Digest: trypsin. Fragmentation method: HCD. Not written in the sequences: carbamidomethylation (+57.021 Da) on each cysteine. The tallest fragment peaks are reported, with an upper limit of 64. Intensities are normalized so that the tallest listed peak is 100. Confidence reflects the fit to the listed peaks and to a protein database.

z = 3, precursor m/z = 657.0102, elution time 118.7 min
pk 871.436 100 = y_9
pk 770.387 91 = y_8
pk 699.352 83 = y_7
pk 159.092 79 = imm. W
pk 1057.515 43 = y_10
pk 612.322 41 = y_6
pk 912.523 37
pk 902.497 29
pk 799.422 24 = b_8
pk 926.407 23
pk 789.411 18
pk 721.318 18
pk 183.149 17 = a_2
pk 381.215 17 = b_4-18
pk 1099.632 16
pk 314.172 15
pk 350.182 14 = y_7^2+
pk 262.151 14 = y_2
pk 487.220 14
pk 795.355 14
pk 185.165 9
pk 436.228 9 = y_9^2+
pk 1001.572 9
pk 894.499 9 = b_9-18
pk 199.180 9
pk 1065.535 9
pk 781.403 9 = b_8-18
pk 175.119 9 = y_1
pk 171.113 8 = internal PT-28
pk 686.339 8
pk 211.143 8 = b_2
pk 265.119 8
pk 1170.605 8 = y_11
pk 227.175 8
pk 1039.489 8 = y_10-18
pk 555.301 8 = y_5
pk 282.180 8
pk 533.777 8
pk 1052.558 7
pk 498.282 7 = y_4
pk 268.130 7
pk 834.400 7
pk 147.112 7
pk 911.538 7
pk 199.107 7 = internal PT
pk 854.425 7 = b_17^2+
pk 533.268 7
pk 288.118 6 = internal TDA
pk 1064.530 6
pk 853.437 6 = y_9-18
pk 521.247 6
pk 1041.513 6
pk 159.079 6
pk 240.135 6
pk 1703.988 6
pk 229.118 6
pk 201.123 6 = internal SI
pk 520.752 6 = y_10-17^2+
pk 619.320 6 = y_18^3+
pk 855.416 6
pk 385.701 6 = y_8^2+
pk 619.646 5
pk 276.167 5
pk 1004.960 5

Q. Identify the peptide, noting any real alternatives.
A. LPTSITDALWTASGGHVSR
Confidence: firm, 99%